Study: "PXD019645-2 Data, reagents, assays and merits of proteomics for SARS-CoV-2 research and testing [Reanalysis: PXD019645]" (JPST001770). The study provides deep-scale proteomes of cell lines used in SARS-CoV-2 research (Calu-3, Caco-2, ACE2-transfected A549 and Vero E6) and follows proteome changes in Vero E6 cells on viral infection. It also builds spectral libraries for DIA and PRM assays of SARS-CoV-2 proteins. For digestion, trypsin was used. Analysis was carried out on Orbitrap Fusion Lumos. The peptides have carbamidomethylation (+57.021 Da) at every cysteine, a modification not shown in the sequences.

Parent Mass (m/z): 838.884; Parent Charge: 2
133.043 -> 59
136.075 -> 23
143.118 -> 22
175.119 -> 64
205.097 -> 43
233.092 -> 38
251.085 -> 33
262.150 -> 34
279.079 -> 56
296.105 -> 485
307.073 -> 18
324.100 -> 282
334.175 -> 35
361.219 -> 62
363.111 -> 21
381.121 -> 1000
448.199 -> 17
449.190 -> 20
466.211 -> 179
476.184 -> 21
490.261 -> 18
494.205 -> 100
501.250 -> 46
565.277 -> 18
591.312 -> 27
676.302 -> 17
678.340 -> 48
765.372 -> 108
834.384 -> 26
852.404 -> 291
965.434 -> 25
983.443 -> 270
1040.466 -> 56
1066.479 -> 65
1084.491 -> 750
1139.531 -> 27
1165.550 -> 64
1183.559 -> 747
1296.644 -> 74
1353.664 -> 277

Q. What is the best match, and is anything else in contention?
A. {"CYGIVTMSSSTEVSR": "very strong, 99%"}

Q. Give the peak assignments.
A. 175.119 -> y1 | 262.150 -> y2 | 361.219 -> y3 | 490.261 -> y4 | 591.312 -> y5 | 678.340 -> y6 | 765.372 -> y7 | 852.404 -> y8 | 983.443 -> y9 | 1084.491 -> y10 | 1183.559 -> y11 | 1296.644 -> y12 | 1353.664 -> y13 | 324.100 -> b2 | 381.121 -> b3 | 494.205 -> b4 | 965.434 -> y9-H2O | 1066.479 -> y10-H2O | 1165.550 -> y11-H2O | 363.111 -> b3-H2O | 133.043 -> a1 | 296.105 -> a2 | 466.211 -> a4 | 334.175 -> int. YGI | 136.075 -> imm(Y)

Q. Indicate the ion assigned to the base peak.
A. Identity of m/z 381.121: b3 - the first 3 residues (CYG), charge 1+.

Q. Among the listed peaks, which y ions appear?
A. y1, y2, y3, y4, y5, y6, y7, y8, y9, y10, y11, y12 and y13.

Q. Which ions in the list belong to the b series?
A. b2, b3 and b4.